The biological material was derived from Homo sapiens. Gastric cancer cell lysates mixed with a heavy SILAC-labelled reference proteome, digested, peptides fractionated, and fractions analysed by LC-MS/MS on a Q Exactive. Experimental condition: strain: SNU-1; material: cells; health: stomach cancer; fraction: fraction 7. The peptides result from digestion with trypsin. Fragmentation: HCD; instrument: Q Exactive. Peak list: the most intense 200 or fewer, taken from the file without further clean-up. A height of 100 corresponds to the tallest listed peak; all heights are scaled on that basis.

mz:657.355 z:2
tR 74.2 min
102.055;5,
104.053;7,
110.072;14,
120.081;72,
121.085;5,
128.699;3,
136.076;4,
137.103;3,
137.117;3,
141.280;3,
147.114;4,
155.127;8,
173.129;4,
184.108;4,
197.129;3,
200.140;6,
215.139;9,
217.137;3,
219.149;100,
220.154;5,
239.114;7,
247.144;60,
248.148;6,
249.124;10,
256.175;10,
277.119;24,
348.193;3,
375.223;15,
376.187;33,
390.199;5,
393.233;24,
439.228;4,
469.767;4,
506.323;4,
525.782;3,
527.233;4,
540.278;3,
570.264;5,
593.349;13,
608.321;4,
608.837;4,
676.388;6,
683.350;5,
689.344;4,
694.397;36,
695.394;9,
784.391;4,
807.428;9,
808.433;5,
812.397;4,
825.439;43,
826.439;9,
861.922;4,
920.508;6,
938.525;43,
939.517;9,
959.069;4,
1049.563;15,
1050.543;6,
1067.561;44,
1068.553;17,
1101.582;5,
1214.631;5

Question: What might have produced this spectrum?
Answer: VFELMTSLHTK(+8.01), probability 99%

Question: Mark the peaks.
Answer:
102.055	imm(E)
104.053	imm(M)
110.072	imm(H)
120.081	imm(F)
121.085	imm(F) M+1
137.117	y1-H2O+
155.127	y1+
219.149	a2+
220.154	a2+ M+1
239.114	internal HT
247.144	b2+
248.148	b2+ M+1
249.124	internal FE-CO
256.175	y2+
277.119	internal FE
348.193	a3+
375.223	y3-H2O+
376.187	b3+
393.233	y3+
439.228	internal TSLH
469.767	y8++
506.323	y4+
593.349	y5+
676.388	y6-H2O+
694.397	y6+
807.428	y7-H2O+
808.433	y7-H2O+ M+1
825.439	y7+
826.439	y7+ M+1
920.508	y8-H2O+
938.525	y8+
1049.563	y9-H2O+
1050.543	y9-NH3+
1067.561	y9+
1214.631	y10+

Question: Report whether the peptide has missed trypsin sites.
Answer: None were missed.

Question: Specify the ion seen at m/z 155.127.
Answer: It is y1+ at m/z 155.127: the last residue (K), charge 1+.